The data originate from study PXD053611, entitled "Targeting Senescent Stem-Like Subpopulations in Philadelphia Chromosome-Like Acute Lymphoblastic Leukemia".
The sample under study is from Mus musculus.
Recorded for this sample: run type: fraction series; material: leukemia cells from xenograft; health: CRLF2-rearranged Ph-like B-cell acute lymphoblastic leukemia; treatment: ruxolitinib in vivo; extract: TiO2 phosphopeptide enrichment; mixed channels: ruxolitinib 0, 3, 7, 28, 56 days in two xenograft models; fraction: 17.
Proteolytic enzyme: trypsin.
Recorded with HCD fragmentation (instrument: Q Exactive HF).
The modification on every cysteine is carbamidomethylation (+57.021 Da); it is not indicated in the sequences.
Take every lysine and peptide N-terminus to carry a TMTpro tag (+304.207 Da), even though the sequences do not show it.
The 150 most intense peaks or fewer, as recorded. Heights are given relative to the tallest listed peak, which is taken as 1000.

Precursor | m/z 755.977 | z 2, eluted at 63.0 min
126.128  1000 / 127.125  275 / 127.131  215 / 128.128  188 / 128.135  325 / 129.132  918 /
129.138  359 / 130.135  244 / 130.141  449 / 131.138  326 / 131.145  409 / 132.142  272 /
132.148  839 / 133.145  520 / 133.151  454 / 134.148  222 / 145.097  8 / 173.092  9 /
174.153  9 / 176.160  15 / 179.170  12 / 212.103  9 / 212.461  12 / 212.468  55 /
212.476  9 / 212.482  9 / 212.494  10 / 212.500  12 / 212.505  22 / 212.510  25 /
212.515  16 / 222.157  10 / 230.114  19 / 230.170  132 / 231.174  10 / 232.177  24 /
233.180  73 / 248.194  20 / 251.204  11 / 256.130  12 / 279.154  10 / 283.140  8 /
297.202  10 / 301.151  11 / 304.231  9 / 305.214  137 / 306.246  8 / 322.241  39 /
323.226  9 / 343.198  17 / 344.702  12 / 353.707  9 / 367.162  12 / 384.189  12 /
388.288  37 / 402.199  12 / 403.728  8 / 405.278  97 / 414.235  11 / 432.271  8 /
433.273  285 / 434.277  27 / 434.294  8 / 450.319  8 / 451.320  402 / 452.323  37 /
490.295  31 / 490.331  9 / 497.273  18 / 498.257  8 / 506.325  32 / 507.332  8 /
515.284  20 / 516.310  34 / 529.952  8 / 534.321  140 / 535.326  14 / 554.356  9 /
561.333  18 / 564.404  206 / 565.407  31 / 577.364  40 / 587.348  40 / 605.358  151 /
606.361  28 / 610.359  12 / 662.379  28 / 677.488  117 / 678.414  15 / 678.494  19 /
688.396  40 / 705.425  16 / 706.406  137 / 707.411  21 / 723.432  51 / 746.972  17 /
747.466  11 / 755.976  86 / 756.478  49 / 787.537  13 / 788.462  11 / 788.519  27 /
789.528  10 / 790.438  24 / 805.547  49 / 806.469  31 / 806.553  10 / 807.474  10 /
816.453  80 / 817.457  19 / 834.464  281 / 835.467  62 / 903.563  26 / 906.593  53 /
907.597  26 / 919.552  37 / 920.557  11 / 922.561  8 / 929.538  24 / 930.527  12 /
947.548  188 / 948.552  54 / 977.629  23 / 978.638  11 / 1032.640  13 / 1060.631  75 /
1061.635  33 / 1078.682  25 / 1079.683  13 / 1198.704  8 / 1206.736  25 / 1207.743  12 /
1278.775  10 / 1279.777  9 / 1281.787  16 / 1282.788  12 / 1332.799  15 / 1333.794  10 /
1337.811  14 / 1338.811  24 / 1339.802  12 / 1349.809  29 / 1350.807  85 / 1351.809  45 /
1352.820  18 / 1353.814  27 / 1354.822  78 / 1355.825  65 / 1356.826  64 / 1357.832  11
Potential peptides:
#1 QTATQLLK: near certain, 99%
Formula: C55[13C]14H121N13[15N]4O19 | Bond coverage: 7 of 7 | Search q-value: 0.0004 | Source protein: Large ribosomal subunit protein eL8 (Rpl7a, P12970) | Residues whose order the peaks leave open: none
Identified fragments:
reporter ion	126.128
reporter ion	127.125
reporter ion	127.131
reporter ion	128.128
reporter ion	128.135
reporter ion	129.132
reporter ion	129.138
reporter ion	130.135
reporter ion	130.141
reporter ion	131.138
reporter ion	131.145
reporter ion	132.142
reporter ion	132.148
reporter ion	133.145
reporter ion	133.151
reporter ion	134.148
int(TA-CO)	145.097
int(TA)	173.092
int(TQ-H2O)	212.103
int(TQ)	230.114
int(ATQ-H2O)	283.140
int(ATQ)	301.151
intact tag	305.214
int(TQL)	343.198
int(TATQ)	402.199
a1	405.278
int(ATQL)	414.235
b1	433.273
b1 13C	434.277
y1-NH3	434.294
y1	451.320
y1 13C	452.323
a2	506.325
a2 13C	507.332
b2-H2O	516.310
b2	534.321
b2 13C	535.326
y2	564.404
y2 13C	565.407
a3	577.364
b3-H2O	587.348
b3	605.358
b3 13C	606.361
y3	677.488
a4	678.414
y3 13C	678.494
b4-H2O	688.396
b4	706.406
b4 13C	707.411
p-H2O^2+	746.972
p^2+	755.976
p^2+ 13C	756.478
y4-H2O	787.537
y4-NH3	788.519
y4-NH3 13C	789.528
y4	805.547
a5	806.469
y4 13C	806.553
a5 13C	807.474
b5-H2O	816.453
b5-H2O 13C	817.457
b5	834.464
b5 13C	835.467
y5	906.593
y5 13C	907.597
a6	919.552
a6 13C	920.557
b6-H2O	929.538
b6-NH3	930.527
b6	947.548
b6 13C	948.552
y6	977.629
y6 13C	978.638
a7	1032.640
b7	1060.631
b7 13C	1061.635
y7	1078.682
y7 13C	1079.683